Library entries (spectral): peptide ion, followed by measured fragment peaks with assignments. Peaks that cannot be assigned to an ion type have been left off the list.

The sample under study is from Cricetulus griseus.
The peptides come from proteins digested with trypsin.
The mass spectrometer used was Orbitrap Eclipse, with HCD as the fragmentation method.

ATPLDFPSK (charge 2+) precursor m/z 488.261
120.080	20	F immonium
129.102	36	y1-H2O
130.086	5	y1-NH3
145.097	30	a2
147.112	14	y1
173.092	21	b2
183.149	26	internal-PL-CO
211.144	9	internal-PL
216.134	8	y2-H2O
270.145	4	b3
326.172	9	internal-PLD
331.197	24	y3
402.217	100	y7++
473.240	6	internal-PLDF
478.263	16	y4
479.261	8	precursor-H2O++
576.269	5	y5-NH3
593.289	26	y5
706.374	30	y6
803.428	38	y7
Conf.: very strong, 99%

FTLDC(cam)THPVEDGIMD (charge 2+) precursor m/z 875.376
221.128	28	a2
231.113	14	b2-H2O
249.123	30	b2
265.085	100	y2
344.197	10	b3-H2O
677.785	19	b12-H2O++
686.793	25	b12++
857.361	13	b7-H2O
1071.489	14	b9
1200.530	11	b10
1315.549	15	b11
1372.579	98	b12
1457.673	31	a13
1467.659	10	b13-H2O
1485.665	96	b13
Conf.: very strong, 99%

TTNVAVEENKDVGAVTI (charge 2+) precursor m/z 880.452
201.122	28	internal-VT
203.102	16	b2
215.139	14	y2-H2O
228.134	14	internal-VGA
233.149	100	y2
299.134	24	b3-H2O
317.145	48	b3
329.182	15	internal-GAVT
398.202	14	b4-H2O
416.213	47	b4
469.243	20	b5-H2O
487.251	36	b5
586.315	23	b6
679.332	18	b13++
714.851	17	b14++
844.396	12	b8
1174.595	25	y11
1201.573	21	b11
1273.642	45	y12
1300.653	20	b12
1344.690	42	y13
1357.641	13	b13
1428.685	37	b14
1527.770	12	b15
Conf.: very strong, 99%